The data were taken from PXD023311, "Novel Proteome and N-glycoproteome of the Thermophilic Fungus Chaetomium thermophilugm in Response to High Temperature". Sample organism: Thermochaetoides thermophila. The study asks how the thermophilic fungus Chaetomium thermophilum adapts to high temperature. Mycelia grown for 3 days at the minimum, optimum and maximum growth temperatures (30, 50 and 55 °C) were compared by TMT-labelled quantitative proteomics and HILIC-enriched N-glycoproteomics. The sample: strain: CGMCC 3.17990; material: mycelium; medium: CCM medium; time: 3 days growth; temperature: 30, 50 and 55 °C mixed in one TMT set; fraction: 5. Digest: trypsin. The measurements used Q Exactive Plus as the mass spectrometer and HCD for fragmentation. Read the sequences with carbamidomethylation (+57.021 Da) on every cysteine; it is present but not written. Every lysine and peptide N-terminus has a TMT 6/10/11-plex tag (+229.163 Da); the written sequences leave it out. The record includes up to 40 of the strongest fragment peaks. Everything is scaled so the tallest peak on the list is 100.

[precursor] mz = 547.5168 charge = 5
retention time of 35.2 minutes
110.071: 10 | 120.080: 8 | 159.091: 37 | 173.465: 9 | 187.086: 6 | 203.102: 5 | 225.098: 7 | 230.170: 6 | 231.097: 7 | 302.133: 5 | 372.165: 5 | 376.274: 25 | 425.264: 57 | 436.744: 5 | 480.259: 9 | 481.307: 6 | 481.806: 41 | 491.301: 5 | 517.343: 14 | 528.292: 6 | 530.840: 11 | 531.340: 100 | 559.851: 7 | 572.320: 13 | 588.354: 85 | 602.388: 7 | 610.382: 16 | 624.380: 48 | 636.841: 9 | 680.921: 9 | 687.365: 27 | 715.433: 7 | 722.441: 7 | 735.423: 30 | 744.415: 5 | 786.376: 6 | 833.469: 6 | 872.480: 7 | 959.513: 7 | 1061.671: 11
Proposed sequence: KFDIVWITEALSHFPDK (0.99)
Modifications: only the fixed ones; Calculated mass: 2732.5510 Da; Error: -1.2 ppm; Matched intensity: 86%; Bond coverage: 13 of 16; Source protein: Methyltransferase type 11 domain-containing protein (CTHT_0062290, G0SE37); Residues: 226-242; Species: Chaetomium thermophilum; Neutral mass: 2732.548 Da; Order not fixed by the main ion series: K1-D3, A10-L11
Fragment ions: y1 (376.274), y2 (491.301), y3 (588.354), y4 (735.423), y5 (872.480), y5 2+ (436.744), y6 (959.513), y6 2+ (480.259), y8 2+ (572.320), y9 2+ (636.841), y10 2+ (687.365), b3 2+ (425.264), b4 2+ (481.806), b5 (1061.671), b5 2+ (531.340), b6 2+ (624.380), b7 2+ (680.921), y7-NH3 2+ (528.292), b8-H2O 2+ (722.441), internal-TE-CO (203.102), internal-SH (225.098), internal-TE (231.097), internal-TEA (302.133), internal-SHF (372.165), immonium H (110.071), immonium F (120.080), immonium W (159.091), whole tag (230.170)